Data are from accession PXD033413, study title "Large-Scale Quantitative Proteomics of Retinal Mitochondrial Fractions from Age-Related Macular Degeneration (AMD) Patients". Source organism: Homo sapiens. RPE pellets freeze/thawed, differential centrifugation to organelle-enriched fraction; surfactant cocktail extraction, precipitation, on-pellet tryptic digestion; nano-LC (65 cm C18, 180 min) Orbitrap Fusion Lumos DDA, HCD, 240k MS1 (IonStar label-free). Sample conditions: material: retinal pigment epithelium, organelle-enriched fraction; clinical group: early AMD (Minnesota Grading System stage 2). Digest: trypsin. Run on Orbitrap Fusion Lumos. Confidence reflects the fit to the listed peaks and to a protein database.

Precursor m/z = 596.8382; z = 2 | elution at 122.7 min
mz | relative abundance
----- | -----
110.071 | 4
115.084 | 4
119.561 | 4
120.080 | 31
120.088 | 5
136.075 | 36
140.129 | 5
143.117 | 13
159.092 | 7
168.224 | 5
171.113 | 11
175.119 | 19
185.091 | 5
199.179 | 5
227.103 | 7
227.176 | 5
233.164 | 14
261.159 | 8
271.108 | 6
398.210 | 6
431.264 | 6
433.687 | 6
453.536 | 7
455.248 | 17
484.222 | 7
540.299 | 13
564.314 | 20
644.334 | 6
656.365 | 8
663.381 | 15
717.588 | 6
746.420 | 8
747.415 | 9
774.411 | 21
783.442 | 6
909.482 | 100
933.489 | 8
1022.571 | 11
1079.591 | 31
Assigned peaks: imm(F) 120.080 | imm(Y) 136.075 | a2 143.117 | b2 171.113 | y1 175.119 | internal LF-CO 233.164 | internal LF 261.159 | y7(2+) 455.248 | y9(2+) 540.299 | y4 564.314 | y5 663.381 | y6 746.420 | y7 909.482 | y8 1022.571 | y9 1079.591
Call: LGIYT[-18.0106]VLFER [90%]
Modifications: dehydration on T5
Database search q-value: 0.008
From protein: Mitochondrial 2-oxoglutarate/malate carrier protein (SLC25A11, Q02978)
Protein positions: 99-108
Taxon: Homo sapiens